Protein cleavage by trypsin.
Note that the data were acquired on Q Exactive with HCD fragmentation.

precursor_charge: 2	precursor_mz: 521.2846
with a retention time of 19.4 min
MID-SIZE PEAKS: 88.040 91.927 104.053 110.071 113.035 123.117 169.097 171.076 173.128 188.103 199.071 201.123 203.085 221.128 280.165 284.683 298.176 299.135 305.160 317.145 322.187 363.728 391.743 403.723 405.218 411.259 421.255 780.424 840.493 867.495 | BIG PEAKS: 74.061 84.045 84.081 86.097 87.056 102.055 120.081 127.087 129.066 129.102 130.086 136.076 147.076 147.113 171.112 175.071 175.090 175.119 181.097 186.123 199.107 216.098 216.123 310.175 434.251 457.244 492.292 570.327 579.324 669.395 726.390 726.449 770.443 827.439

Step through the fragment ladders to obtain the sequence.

Neutral mass 1040.555 Da (precursor m/z 521.2846, 2+).

y ladder (C-terminus first), start = water + proton (19.018):
y1 147.113: +128.095 = K
y2 310.175: +163.062 = Y
y3 457.244: +147.069 = F
y4 570.327: +113.083 = L/I
y5 669.395: +99.068 = V
y6 770.443: +101.048 = T
y7 867.495: +97.052 = P
MH+ exceeds the last y ion by 174.07, corresponding to possibly S + S

Reading, N- to C-terminus: {174.07}PTVLFYK (unresolved stretches are given as masses). Any L could be I.

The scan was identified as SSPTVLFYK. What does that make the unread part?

SS accounts for the 174.07 gap (calc. 174.064).
The whole peptide comes to 1040.554 Da, against 1040.555 measured.

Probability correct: 0.99
Peak identities: {"147.113": "y1", "310.175": "y2", "457.244": "y3", "570.327": "y4", "669.395": "y5", "770.443": "y6", "867.495": "y7", "434.251": "y7 2+", "175.071": "b2", "129.102": "y1-H2O", "130.086": "y1-NH3", "147.076": "a2", "280.165": "int(PTV-H2O)", "298.176": "int(PTV)", "411.259": "int(PTVL)", "74.061": "Imm-T", "84.081": "Imm-K-NH3", "86.097": "Imm-L/I", "120.081": "Imm-F", "136.076": "Imm-Y"}
Looks chimeric with: TNTFSAVFR/2 at m/z 521.77, with y1 175.119, b2 216.098, b3 317.145, y2 322.187, y3 421.255, y4 492.292, y5 579.324, y6 726.390, y7 827.439